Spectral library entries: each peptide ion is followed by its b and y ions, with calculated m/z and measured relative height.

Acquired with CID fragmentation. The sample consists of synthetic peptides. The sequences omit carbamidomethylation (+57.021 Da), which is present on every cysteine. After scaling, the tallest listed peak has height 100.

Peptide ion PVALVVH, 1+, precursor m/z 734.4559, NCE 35
255.145 → 8 y2+
268.166 → 16 b3+
354.214 → 8 y3+
381.250 → 35 b4+
467.298 → 4 y4+
480.318 → 100 b5+
538.335 → 8 y5+
579.386 → 98 b6+

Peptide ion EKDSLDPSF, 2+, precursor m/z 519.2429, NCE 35
166.086 → 23 y1+
253.118 → 13 y2+
258.145 → 2 b2+
287.148 → 1 b5++
350.171 → 100 y3+
373.172 → 2 b3+
393.187 → 2 b7++
436.703 → 39 b8++
454.722 → 7 y8++
460.204 → 3 b4+
465.198 → 54 y4+
573.288 → 14 b5+
578.282 → 3 y5+
665.314 → 2 y6+
688.315 → 35 b6+
780.341 → 7 y7+
785.368 → 7 b7+
872.400 → 20 b8+
908.436 → 2 y8+

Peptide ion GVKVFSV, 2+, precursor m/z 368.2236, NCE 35
118.086 → 8 y1+
157.097 → 26 b2+
205.118 → 19 y2+
285.192 → 3 b3+
309.684 → 3 b6++
339.713 → 2 y6++
352.187 → 7 y3+
384.261 → 7 b4+
451.255 → 8 y4+
531.329 → 24 b5+
579.350 → 100 y5+
618.361 → 36 b6+

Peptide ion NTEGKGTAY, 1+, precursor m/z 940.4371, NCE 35
345.140 → 5 b3+
354.166 → 2 y3+
402.162 → 9 b4+
411.187 → 1 y4+
530.257 → 19 b5+
539.282 → 16 y5+
587.278 → 18 b6+
596.304 → 57 y6+
688.326 → 43 b7+
725.346 → 20 y7+
759.363 → 100 b8+
826.394 → 10 y8+

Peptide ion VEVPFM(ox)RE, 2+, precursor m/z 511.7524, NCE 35
229.118 → 56 b2+
304.162 → 2 y2+
328.187 → 29 b3+
348.163 → 12 y5++
397.697 → 39 y6++
425.239 → 2 b4+
438.226 → 3 b7++
462.218 → 1 y7++
598.265 → 2 y4+
695.318 → 100 y5+
794.387 → 28 y6+

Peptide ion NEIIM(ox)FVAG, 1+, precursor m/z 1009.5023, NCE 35
357.177 → 2 b3+
470.261 → 2 b4+
540.249 → 6 y5+
617.296 → 8 b5+
653.333 → 5 y6+
764.365 → 21 b6+
766.417 → 1 y7+
863.433 → 100 b7+
934.470 → 74 b8+

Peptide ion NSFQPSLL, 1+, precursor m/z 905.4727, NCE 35
332.218 → 2 y3+
349.151 → 11 b3+
429.271 → 100 y4+
477.209 → 25 b4+
557.329 → 14 y5+
574.262 → 4 b5+
661.294 → 4 b6+
704.398 → 7 y6+
774.378 → 86 b7+

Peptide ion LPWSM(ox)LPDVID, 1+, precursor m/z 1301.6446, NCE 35
461.224 → 2 y4+
558.277 → 11 y5+
631.291 → 20 b5+
671.361 → 3 y6+
744.375 → 46 b6+
818.396 → 3 y7+
841.428 → 2 b7+
905.428 → 7 y8+
956.455 → 35 b8+
1055.523 → 62 b9+
1091.508 → 11 y9+
1168.607 → 100 b10+
1188.561 → 5 y10+

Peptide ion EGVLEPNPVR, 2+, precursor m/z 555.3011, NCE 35
187.071 → 3 b2+
286.140 → 7 b3+
371.240 → 7 y3+
399.224 → 4 b4+
412.735 → 2 y7++
462.269 → 5 y8++
528.266 → 21 b5+
582.336 → 100 y5+
711.378 → 23 y6+
739.362 → 1 b7+
824.462 → 23 y7+

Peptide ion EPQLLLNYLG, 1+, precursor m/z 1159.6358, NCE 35
579.314 → 2 y5+
581.329 → 5 b5+
692.398 → 2 y6+
694.413 → 12 b6+
805.482 → 3 y7+
808.456 → 10 b7+
933.540 → 2 y8+
971.520 → 39 b8+
1030.593 → 2 y9+
1084.604 → 100 b9+

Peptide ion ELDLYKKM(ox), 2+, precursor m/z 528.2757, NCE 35
166.053 → 16 y1+
243.134 → 9 b2+
293.157 → 5 y4++
294.148 → 27 y2+
349.699 → 49 y5++
358.161 → 23 b3+
407.212 → 78 y6++
422.243 → 45 y3+
445.753 → 7 b7++
463.754 → 53 y7++
471.245 → 8 b4+
585.307 → 100 y4+
634.308 → 10 b5+
698.391 → 44 y5+
762.403 → 3 b6+
813.417 → 70 y6+
890.498 → 26 b7+